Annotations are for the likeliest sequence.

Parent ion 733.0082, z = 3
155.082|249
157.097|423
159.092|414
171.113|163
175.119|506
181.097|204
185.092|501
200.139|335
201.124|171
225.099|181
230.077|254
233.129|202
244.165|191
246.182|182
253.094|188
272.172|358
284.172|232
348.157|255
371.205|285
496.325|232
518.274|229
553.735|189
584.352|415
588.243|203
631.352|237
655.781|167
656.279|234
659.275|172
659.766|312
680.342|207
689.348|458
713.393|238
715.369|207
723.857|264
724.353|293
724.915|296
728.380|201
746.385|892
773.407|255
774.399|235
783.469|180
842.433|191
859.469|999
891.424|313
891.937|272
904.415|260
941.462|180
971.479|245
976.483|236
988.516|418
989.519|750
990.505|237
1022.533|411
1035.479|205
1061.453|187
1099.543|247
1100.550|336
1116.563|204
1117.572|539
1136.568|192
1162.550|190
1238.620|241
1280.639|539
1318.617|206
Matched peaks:
ion	m/z
y2 +HK	284.172
y3 +S	371.205
y4 +F	518.274
y5 +L	631.352
y6 +D	746.385
y7 +L	859.469
y8 +Y	1022.533
y9 +N	1136.568
b2 +(+57.02)-GD	230.077
b10^2	588.243
y6-18	728.380
Sequence: (+57.02)-GDSKKDDEENYLDLFSHK
Est. probability: 55%
Other candidates: GD(+57.02)SKKDDEENYLDLFSHK (10%)

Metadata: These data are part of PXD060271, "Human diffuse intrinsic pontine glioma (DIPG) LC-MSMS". The biological source of the sample is Homo sapiens. Proteins were proteolysed with trypsin. Spectra were recorded on Q Exactive HF using HCD fragmentation.